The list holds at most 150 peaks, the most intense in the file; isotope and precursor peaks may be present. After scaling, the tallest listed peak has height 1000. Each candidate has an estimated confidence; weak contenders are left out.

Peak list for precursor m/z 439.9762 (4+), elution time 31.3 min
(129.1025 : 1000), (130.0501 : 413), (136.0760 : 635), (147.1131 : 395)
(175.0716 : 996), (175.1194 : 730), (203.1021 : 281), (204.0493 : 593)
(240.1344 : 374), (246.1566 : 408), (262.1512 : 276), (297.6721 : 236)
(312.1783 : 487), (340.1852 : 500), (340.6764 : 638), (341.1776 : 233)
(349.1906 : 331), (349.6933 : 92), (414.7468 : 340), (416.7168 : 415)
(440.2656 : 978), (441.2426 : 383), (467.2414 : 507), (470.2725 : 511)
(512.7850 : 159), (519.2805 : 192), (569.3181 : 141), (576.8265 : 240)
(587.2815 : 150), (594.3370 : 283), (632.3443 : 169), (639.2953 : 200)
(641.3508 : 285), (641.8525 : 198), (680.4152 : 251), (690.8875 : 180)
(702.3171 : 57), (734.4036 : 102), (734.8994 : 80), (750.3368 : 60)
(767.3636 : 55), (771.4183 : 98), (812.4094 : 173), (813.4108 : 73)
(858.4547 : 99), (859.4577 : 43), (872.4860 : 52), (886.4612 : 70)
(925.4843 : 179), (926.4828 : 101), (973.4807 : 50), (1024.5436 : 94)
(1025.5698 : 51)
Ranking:
1. DSSSVEKVLDQKEHR (very strong, 99%)
Chemical formula: C72H121N23O28; Monoisotopic mass: 1755.8751 Da; Precursor mass error: +0.3 ppm; Share of listed intensity explained: 40%; Bonds covered: 11 of 14; Protein match: Heterogeneous nuclear ribonucleoprotein A/B (Hnrnpab, Q99020); Protein's organism: Mus musculus; Neutral mass: 1755.876 Da
Ion assignments:
175.07	a2
175.12	y1
312.18	y2
340.19	y5-H2O(2+)
340.68	y5-NH3(2+)
341.18	y5-NH3(2+) 13C
349.19	y5(2+)
349.69	y5(2+) 13C
512.79	y8(2+)
569.32	y4
576.83	y9(2+)
632.34	y10-H2O(2+)
641.35	y10(2+)
641.85	y10(2+) 13C
690.89	y11(2+)
734.40	y12(2+)
734.90	y12(2+) 13C
812.41	y6
813.41	y6 13C
925.48	y7
926.48	y7 13C
1024.54	y8

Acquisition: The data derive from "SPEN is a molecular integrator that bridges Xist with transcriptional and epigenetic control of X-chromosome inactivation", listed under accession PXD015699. The biological material was derived from Mus musculus. Experimental condition: material: nuclear extract; extract: GFP-trap immunoprecipitate. For digestion, trypsin was used. Instrument: Q Exactive HF-X; fragmentation: HCD.